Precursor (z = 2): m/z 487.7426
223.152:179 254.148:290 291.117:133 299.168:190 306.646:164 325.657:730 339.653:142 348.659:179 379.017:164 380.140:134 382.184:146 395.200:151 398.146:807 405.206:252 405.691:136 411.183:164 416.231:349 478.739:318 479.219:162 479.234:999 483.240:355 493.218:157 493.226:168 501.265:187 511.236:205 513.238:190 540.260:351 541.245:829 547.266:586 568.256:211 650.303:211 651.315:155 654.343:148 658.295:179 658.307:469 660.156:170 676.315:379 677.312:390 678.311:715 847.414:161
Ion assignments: y3 at 416.23; y4 at 547.27; y5 at 676.32; y6++ at 395.20; b3 at 299.17; b6++ at 348.66; b7++ at 405.21; y5-H2O at 658.31; b4-NH3 at 411.18; b5-H2O at 541.25; b6-H2O at 678.31; b6-H2O++ at 339.65; precursor-H2O++ at 478.74; precursor-NH3++ at 479.23; int EMH-H2O at 380.14; int EMH at 398.15
ID: QGIEMHLF (confidence 0.99)
Calculated monoisotopic mass: 973.4691 Da
Precursor mass error: +1.5 ppm
Backbone bonds with an ion: 6 of 7
From protein: Beta-2-syntrophin (Sntb2, Q61235)
Protein positions: 390-397
Species: Mus musculus

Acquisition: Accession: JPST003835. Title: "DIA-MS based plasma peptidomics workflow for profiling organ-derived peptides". Sampled organism(s): Mus musculus. Conditions of this sample: material: plasma; extract: endogenous peptide extract. Digestion: none; peptides measured without protease treatment. Run on timsTOF HT.